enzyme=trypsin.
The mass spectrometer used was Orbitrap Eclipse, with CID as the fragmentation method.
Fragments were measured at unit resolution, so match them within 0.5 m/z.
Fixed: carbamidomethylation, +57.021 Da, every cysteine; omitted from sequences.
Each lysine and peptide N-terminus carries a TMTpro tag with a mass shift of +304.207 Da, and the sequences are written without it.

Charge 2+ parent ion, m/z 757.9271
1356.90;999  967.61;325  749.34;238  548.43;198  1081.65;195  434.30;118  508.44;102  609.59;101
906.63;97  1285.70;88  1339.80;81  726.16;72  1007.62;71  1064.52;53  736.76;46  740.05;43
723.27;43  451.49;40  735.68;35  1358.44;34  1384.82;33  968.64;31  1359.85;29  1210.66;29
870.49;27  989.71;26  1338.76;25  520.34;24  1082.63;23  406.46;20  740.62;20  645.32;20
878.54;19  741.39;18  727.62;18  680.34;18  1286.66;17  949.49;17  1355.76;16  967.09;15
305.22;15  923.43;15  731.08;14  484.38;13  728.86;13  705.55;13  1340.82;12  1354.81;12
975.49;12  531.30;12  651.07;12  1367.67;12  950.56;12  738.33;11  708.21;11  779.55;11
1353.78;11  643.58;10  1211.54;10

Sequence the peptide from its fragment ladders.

Charge 2+ and m/z 757.9271 put the neutral mass of the precursor at 1513.840 Da.

Beginning at water plus a proton (19.018), read the y ions from the C-terminus:
y1 451.49: +432.47 = K(+304.21)
y2 508.44: +56.95 = G
y3 609.59: +101.15 = T
y5 870.49: +260.90 = a gap that could be C(+57.02) + T, or F + N, or M(+15.99) + N
y6 967.61: +97.12 = P
y7 1081.65: +114.04 = N
The whole peptide (MH+) lies 433.20 above the last y ion, matching E with the terminal +304.21

The b-ion series, read from the N-terminus, with a start of 1.007 (one proton):
b1 434.30: +433.29 = E with the terminal +304.21
b2 548.43: +114.13 = N
b 906.63: +358.20 = a gap (residues unknown)
b 1007.62: +100.99 = T
The gap from the last b ion to the whole peptide (MH+, less water) is 489.22, which corresponds to a gap that could be G + K(+304.21)

That gives ENP[gap 260.90]TGK; these steps do not settle the rest.

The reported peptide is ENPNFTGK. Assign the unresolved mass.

NF weighs 261.111, for the gap of 260.90.
Peptide mass: 1513.839 Da (calculated).

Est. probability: 99%
Annotated peaks:
  451.49 y1
  508.44 y2
  609.59 y3
  870.49 y5
  967.61 y6
  1081.65 y7
  434.30 b1
  548.43 b2
  906.63 b5
  1007.62 b6
  989.71 b6-H2O
  406.46 a1
  520.34 a2
  749.34 precursor-H2O++
  968.64 y6 iso1
  1082.63 y7 iso1